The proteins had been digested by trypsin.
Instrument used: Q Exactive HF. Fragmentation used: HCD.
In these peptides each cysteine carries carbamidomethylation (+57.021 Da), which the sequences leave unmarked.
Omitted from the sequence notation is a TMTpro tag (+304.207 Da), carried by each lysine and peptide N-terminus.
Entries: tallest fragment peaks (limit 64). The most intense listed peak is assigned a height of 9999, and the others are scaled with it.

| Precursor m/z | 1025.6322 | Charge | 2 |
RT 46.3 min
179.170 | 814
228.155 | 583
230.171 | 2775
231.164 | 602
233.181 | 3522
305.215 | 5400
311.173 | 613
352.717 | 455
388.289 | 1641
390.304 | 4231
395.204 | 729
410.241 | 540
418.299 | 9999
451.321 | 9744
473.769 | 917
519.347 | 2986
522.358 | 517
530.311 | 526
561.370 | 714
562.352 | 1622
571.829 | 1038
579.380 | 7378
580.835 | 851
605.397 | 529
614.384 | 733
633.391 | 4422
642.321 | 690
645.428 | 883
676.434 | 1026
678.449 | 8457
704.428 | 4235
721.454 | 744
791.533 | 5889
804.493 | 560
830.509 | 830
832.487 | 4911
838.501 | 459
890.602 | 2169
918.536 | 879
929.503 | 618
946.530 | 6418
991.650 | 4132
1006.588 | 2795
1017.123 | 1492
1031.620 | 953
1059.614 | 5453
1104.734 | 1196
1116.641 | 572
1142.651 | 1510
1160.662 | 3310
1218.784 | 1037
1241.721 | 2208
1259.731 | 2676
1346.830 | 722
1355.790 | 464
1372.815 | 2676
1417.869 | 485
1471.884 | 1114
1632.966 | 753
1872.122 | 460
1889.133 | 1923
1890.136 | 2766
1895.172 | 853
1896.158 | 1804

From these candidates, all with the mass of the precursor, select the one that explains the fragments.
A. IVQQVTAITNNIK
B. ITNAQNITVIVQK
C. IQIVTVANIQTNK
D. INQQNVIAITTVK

Option B: ITNAQNITVIVQK.

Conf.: very high, 99%
Fragment matches: {"418.30": "b1", "451.32": "y1", "678.45": "y3", "579.38": "y2", "946.53": "b6", "791.53": "y4", "1059.61": "b7", "305.22": "cleaved tag", "832.49": "b5", "633.39": "b3", "704.43": "b4", "390.30": "a1", "991.65": "y6", "1160.66": "b8", "519.35": "b2", "1259.73": "b9", "1372.82": "b10", "1241.72": "b9-H2O", "890.60": "y5", "562.35": "y2-NH3", "1142.65": "b8-H2O", "1017.12": "parent-NH3++", "1104.73": "y7", "1471.88": "b11", "1218.78": "y8", "676.43": "a4", "1031.62": "a7", "918.54": "a6", "1632.97": "y12", "1346.83": "y9", "561.37": "y2-H2O", "929.50": "b6-NH3", "804.49": "a5", "605.40": "a3", "1417.87": "y10", "1355.79": "b10-NH3"}